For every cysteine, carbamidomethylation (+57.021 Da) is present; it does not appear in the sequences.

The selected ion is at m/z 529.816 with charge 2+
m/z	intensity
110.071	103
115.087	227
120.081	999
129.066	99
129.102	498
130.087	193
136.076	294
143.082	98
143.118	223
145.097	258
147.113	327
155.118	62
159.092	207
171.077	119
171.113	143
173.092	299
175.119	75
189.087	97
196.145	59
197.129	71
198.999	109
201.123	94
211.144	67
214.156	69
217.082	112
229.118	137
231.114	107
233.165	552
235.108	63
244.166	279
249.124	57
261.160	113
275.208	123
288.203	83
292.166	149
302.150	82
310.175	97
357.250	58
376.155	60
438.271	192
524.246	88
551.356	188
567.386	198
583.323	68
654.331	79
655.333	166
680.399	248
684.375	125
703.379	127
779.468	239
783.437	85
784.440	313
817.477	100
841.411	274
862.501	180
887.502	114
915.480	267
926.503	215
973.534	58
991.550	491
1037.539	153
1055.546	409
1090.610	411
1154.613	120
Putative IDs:
  QLSYPILPK | probable, 90%
Chemical formula: C51H83N11O13 | Explained intensity: 18% | Measured neutral mass: 1057.617 Da | Residues the ladder does not order: Q1-L2, S3-Y4, P5-I6
Annotation: 129.102 is y1-H2O; 147.113 is y1; 136.076 is imm Y; 244.166 is y2; 567.386 is y5; 130.087 is y1-NH3; 684.375 is b6-H2O; 817.477 is y7; 214.156 is a2; 357.250 is y3
Likely also present: LFTAVEM[Oxidation]VELYKK/3 at m/z 529.62, with 261.160 is b2; 275.208 is y2; 438.271 is y3; 551.356 is y4; 680.399 is y5; 779.468 is y6; 926.503 is y7; 1055.546 is y8; 1154.613 is y9

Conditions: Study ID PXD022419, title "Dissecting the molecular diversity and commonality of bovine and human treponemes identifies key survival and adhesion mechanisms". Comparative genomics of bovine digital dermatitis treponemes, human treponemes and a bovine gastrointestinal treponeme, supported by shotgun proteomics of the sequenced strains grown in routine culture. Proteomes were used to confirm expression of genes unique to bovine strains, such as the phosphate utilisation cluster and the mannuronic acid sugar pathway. Sample details: organism: Treponema phagedenis; material: cell pellet. The protease here was trypsin. What were the spectra measured on? Q Exactive.